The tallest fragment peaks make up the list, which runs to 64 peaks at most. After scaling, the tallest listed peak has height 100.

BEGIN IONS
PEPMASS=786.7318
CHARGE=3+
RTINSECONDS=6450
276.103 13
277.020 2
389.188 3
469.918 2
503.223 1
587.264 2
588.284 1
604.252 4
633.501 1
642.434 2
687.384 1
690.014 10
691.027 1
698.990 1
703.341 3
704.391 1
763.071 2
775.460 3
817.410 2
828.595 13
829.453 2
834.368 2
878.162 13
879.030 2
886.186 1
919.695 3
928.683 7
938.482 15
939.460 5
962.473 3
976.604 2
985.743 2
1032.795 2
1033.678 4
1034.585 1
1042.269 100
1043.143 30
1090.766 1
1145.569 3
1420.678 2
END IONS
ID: [TMTpro]-LGDNAYPFTLQMVTNLPC[Carbamidomethyl]
Estimated confidence: 99%
Modifications: a TMTpro tag on the N-terminus and carbamidomethylation on C18; Precursor error: +0.7 ppm; Share of listed intensity explained: 18%; Cleavages seen: 9 of 17; Protein's organism: Homo sapiens; Measured neutral mass: 2357.174 Da
Annotated peaks: 276.103 [y2], 389.188 [y3], 503.223 [y4], 587.264 [y5-17], 604.252 [y5], 687.384 [b4-17], 703.341 [y6], 704.391 [b4], 834.368 [y7], 938.482 [b6], 962.473 [y8], 1420.678 [y12]

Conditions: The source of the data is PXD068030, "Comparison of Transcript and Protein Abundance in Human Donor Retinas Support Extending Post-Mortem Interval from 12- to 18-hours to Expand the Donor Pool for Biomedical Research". Biological source: Homo sapiens. Experimental condition: material: retina (macular punch inferior to fovea); mixed in multiplex: post-mortem interval 12 h and 18 h, 7 donors; fraction: high pH fraction 30% acetonitrile. Digestion protease: trypsin. Measured on Orbitrap Eclipse (CID).